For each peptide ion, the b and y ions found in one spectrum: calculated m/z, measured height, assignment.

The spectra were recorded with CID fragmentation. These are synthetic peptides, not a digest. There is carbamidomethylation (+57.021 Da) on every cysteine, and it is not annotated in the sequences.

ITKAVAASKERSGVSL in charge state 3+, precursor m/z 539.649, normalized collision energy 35
172.121 1 b3(2+)
215.139 7 b2
219.134 4 y2
257.173 1 b5(2+)
292.692 1 b6(2+)
318.202 1 y3
328.211 1 b7(2+)
343.234 2 b3
374.203 1 y7(2+)
375.224 2 y4
414.271 3 b4
438.251 7 y8(2+)
462.256 24 y5
481.767 9 y9(2+)
500.295 4 b10(2+)
513.340 12 b5
517.285 10 y10(2+)
552.804 6 y11(2+)
578.346 3 b11(2+)
584.377 2 b6
602.338 14 y12(2+)
618.357 3 y6
621.862 2 b12(2+)
637.857 51 y13(2+)
650.373 1 b13(2+)
655.414 3 b7
699.907 13 b14(2+)
701.904 100 y14(2+)
742.446 15 b8
743.423 34 b15(2+)
747.400 7 y7
752.428 45 y15(2+)
870.541 1 b9
875.495 2 y8
962.527 2 y9
999.583 1 b10
1033.564 1 y10
1104.601 1 y11
1155.684 1 b11

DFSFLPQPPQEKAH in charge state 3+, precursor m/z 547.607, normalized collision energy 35
156.077 1 y1
178.108 1 y3(2+)
227.114 1 y2
263.103 19 b2
350.135 7 b3
355.185 1 y6(2+)
355.209 1 y3
467.741 1 y8(2+)
484.251 2 y4
497.203 3 b4
572.809 21 y10(2+)
610.287 12 b5
612.310 2 y5
646.343 46 y11(2+)
689.859 100 y12(2+)
707.340 3 b6
709.363 2 y6
743.372 2 b13(2+)
763.394 1 y13(2+)
806.416 3 y7
835.398 1 b7
932.451 1 b8
934.474 1 y8
1029.504 1 b9
1031.527 1 y9

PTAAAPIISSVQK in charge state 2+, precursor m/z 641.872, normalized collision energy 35
199.108 2 b2
270.145 4 b3
275.171 1 y2
331.198 1 y6(2+)
341.182 9 b4
374.240 1 y3
412.219 20 b5
436.266 2 y8(2+)
461.272 3 y4
471.785 1 y9(2+)
507.303 1 y10(2+)
509.272 1 b6
542.822 1 y11(2+)
548.304 6 y5
593.346 1 y12(2+)
622.356 2 b7
661.388 3 y6
735.440 3 b8
774.472 1 y7
822.472 3 b9
871.525 100 y8
909.504 1 b10
942.562 20 y9
1008.572 1 b11
1013.599 9 y10
1084.636 17 y11
1136.631 1 b12
1185.684 2 y12

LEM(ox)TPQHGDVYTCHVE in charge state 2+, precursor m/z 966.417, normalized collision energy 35
384.188 3 y3
390.169 2 b3
491.217 2 b4
513.221 1 b9(2+)
544.218 4 y4
644.287 1 b11(2+)
645.266 10 y5
694.811 1 b12(2+)
716.328 2 b6
721.312 8 y12(2+)
771.836 11 y13(2+)
808.329 13 y6
843.356 53 b14(2+)
845.353 20 y14(2+)
853.387 10 b7
892.890 100 b15(2+)
907.398 14 y7
910.409 3 b8
1022.425 3 y8
1025.436 12 b9
1079.446 12 y9
1124.504 11 b10
1216.505 6 y10
1287.567 11 b11
1344.564 2 y11
1388.615 6 b12
1441.616 15 y12
1542.664 1 y13
1548.646 7 b13

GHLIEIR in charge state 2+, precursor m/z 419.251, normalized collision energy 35
175.119 8 y1
195.088 59 b2
211.132 1 b4(2+)
288.203 66 y2
308.172 49 b3
322.211 1 y5(2+)
332.195 2 b6(2+)
390.740 7 y6(2+)
421.256 1 b4
530.330 66 y4
550.298 34 b5
643.414 100 y5
663.382 4 b6
780.473 1 y6